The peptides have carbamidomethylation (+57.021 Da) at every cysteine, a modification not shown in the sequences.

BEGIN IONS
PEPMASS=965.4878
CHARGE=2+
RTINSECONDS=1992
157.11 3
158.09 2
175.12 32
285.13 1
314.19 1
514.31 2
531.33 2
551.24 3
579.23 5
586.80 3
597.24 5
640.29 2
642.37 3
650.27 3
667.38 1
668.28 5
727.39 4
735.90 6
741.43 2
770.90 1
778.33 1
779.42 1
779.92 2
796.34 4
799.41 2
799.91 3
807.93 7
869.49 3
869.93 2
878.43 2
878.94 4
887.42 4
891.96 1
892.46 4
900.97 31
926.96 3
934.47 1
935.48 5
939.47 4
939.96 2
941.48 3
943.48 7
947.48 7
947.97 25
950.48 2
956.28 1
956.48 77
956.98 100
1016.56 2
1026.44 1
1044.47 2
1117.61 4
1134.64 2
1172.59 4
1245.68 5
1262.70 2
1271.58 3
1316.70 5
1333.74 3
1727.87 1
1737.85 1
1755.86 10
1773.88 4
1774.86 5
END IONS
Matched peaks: 157.11 = y1-H2O, 158.09 = y1-NH3, 175.12 = y1, 314.19 = y2-NH3, 514.31 = y4-NH3, 531.33 = y4, 579.23 = b5-H2O, 597.24 = b5, 642.37 = y5-NH3, 650.27 = b6-H2O, 667.38 = y11 2+, 668.28 = b6, 727.39 = y12-NH3 2+, 735.90 = y12 2+, 741.43 = y6-NH3, 770.90 = y13-NH3 2+, 778.33 = b7-H2O, 779.42 = y13 2+, 796.34 = b7, 799.41 = y14-NH3 2+, 799.91 = y14-NH3 2+ M+1, 807.93 = y14 2+, 869.49 = y7-NH3, 869.93 = b15-NH3 2+, 878.43 = b15 2+, 878.94 = b15 2+ M+1, 891.96 = y15-H2O 2+, 892.46 = y15-NH3 2+, 900.97 = y15 2+, 956.48 = precursor-H2O 2+, 956.98 = precursor-NH3 2+, 1016.56 = y8-NH3, 1026.44 = b9-H2O, 1117.61 = y9-NH3, 1134.64 = y9, 1245.68 = y10-NH3, 1262.70 = y10, 1271.58 = b11, 1316.70 = y11-NH3, 1333.74 = y11, 1727.87 = a15, 1737.85 = b15-H2O, 1755.86 = b15
Leading candidate: EWGSHAQTFQVQSIRR
Reliability: confident, 99%
Modifications: none | Formula: C84H128N28O25 | Error: +0.3 ppm | Bonds covered: 10 of 15 | Source protein: Beta-crystallin A4 (CRYBA4, P11842) | Position in protein: 192-207 | Protein's organism: Bos taurus | Order not shown by the fragments: T8-V11, S13-R15

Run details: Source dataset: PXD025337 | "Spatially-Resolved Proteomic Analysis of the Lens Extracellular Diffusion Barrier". In terms of species, the sample is from Bos taurus. Conditions of this sample: material: lens cortex (laser capture microdissected). Proteolysis was carried out with trypsin. Fragmentation was carried out by HCD, with Q Exactive Plus as the instrument.